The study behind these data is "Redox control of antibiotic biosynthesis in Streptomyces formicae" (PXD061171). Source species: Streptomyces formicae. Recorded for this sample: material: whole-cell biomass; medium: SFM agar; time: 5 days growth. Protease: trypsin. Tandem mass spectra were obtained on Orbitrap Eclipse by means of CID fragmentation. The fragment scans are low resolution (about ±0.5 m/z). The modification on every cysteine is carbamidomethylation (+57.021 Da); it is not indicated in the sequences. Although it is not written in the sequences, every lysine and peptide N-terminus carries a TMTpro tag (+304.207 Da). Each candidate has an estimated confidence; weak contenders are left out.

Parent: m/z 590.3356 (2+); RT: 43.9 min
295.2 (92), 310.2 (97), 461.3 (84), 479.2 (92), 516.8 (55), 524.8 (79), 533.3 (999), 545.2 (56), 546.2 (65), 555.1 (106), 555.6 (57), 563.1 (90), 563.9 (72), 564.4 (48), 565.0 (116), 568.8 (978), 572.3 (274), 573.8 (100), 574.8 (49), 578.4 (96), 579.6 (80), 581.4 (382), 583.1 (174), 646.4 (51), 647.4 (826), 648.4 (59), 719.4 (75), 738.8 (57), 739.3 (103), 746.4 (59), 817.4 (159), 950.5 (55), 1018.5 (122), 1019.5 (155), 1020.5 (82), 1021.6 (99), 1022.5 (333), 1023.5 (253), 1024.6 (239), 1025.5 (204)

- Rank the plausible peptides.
  GVADVATSR (99%)

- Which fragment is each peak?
  461.3 (b2); 533.3 (y5); 581.4 (precursor-H2O++); 647.4 (b4); 719.4 (y7); 746.4 (b5); 817.4 (b6)

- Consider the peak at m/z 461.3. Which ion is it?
  The m/z 461.3 peak is b2, meaning the first 2 residues (GV), charge 1+.

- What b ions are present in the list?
  b2, b4, b5 and b6.

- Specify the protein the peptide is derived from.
  PspA/IM30 family protein (J4032_27125, A0ABY3WVT5), residues 43 to 51 (other genes whose proteins hold it: 1).